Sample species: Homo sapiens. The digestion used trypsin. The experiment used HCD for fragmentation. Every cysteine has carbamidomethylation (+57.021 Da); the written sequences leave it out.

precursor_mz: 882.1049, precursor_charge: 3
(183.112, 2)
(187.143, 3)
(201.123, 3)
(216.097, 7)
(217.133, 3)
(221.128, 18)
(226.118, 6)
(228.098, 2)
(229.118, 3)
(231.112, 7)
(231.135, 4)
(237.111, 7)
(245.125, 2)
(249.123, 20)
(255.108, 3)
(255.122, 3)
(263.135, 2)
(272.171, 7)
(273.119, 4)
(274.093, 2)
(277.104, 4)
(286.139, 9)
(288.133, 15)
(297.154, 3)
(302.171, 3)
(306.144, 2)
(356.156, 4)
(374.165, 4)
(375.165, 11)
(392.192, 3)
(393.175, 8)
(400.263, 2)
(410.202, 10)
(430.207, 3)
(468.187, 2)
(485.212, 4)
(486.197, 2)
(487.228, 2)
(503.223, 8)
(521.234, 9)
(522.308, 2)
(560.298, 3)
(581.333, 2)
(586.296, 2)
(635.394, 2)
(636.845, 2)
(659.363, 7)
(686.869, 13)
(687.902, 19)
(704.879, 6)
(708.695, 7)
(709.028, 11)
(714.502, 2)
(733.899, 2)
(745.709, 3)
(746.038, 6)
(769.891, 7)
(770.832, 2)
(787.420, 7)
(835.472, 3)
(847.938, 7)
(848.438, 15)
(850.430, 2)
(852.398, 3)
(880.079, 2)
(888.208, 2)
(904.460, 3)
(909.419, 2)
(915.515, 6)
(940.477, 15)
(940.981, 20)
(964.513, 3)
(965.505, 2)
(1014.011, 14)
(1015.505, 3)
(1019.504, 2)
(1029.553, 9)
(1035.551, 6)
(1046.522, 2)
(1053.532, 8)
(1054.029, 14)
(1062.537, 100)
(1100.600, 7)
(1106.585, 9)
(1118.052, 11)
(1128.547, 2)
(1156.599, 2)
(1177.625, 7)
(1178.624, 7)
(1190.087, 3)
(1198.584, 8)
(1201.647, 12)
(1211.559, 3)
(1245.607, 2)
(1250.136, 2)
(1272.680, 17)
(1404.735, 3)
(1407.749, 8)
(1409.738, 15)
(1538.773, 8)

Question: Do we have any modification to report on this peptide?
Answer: None to report.

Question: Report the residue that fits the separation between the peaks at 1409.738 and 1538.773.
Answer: Between the peaks lies a gap of 129.035, matching glutamate (E), for which the residue mass is 129.043.

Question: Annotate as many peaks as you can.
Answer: 201.12 (int VE-CO); 216.10 (int SQ); 221.13 (a2); 226.12 (int QP); 229.12 (int VE); 231.11 (b2-H2O); 249.12 (b2); 255.11 (int GSQ-H2O); 272.17 (y2); 273.12 (int GSQ); 286.14 (int GVE); 288.13 (b3-H2O); 306.14 (b3); 374.17 (int TGSQ); 375.17 (b4-H2O); 393.18 (b4); 400.26 (y3); 430.21 (int QPFG); 487.23 (int PFGQG); 503.22 (b5-H2O); 521.23 (b5); 560.30 (y4); 586.30 (int PFGQGV); 636.85 (y11++); 659.36 (y5); 769.89 (y13++); 787.42 (y6); 847.94 (y15++); 848.44 (y15++ isotope); 915.52 (y7); 940.48 (y17++); 940.98 (y17++ isotope); 1014.01 (y18++); 1029.55 (y8); 1053.53 (y19-H2O++); 1054.03 (y19-NH3++); 1062.54 (y19++); 1100.60 (y9); 1118.05 (y20-NH3++); 1190.09 (y22-NH3++); 1198.58 (y22++); 1201.65 (y10); 1272.68 (y11); 1409.74 (y12); 1538.77 (y13)

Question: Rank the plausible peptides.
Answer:
* FTGSQPFGQGVEHATANKQVCKPR | 0.99